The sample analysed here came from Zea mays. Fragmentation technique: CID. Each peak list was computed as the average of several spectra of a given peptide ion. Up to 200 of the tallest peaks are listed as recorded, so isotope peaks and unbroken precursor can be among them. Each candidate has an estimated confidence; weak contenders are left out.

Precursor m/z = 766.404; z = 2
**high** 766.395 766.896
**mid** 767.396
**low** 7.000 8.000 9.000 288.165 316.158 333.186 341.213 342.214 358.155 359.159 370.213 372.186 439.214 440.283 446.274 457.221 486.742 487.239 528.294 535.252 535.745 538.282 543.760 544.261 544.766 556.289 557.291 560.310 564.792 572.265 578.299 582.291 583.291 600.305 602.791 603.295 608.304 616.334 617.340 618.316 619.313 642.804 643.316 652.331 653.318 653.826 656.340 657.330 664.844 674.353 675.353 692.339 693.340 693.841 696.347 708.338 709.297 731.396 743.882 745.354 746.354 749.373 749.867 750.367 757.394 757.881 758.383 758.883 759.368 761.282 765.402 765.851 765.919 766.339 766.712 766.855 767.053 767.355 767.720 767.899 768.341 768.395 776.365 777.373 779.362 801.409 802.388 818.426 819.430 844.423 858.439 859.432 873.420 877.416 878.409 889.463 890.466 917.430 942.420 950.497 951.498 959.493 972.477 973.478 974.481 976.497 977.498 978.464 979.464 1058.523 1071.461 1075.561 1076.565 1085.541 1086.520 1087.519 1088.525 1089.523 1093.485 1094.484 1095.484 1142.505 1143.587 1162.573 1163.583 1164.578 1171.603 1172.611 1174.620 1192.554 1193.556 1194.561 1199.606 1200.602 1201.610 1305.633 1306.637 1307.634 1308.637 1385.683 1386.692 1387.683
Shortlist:
  NVRPDYLNNIWK [very strong]
PTMs: none; Monoisotopic mass: 1530.7943 Da; Share of listed intensity explained: 73%
Explained peaks: 316.158 -> y2-17; 333.186 -> y2; 370.213 -> b3; 446.274 -> y3; 486.742 -> b8(2+); 487.239 -> b8(2+) M+1; 535.252 -> b9-17(2+); 535.745 -> b9-17(2+) M+1; 543.760 -> b9(2+); 544.261 -> b9(2+) M+1; 544.766 -> b9(2+) M+2; 560.310 -> y4; 582.291 -> b5; 583.291 -> b5 M+1; 600.305 -> b10(2+); 657.330 -> y5-17; 674.353 -> y5; 675.353 -> y5 M+1; 693.340 -> b11(2+); 693.841 -> b11(2+) M+1; 745.354 -> b6; 746.354 -> b6 M+1; 757.394 -> p-18(2+); 757.881 -> p-17(2+); 758.383 -> p-17(2+) M+1; 758.883 -> p-17(2+) M+2; 766.395 -> p(2+); 766.896 -> p(2+) M+1; 767.396 -> p(2+) M+2; 767.899 -> p(2+) M+3; 858.439 -> b7; 950.497 -> y7; 951.498 -> y7 M+1; 972.477 -> b8; 973.478 -> b8 M+1; 974.481 -> b8 M+2; 1058.523 -> a9; 1086.520 -> b9; 1087.519 -> b9 M+1; 1088.525 -> b9 M+2; 1089.523 -> b9 M+3; 1162.573 -> y9; 1163.583 -> y9 M+1; 1164.578 -> y9 M+2; 1171.603 -> a10; 1172.611 -> a10 M+1; 1199.606 -> b10; 1200.602 -> b10 M+1; 1201.610 -> b10 M+2; 1385.683 -> b11; 1386.692 -> b11 M+1; 1387.683 -> b11 M+2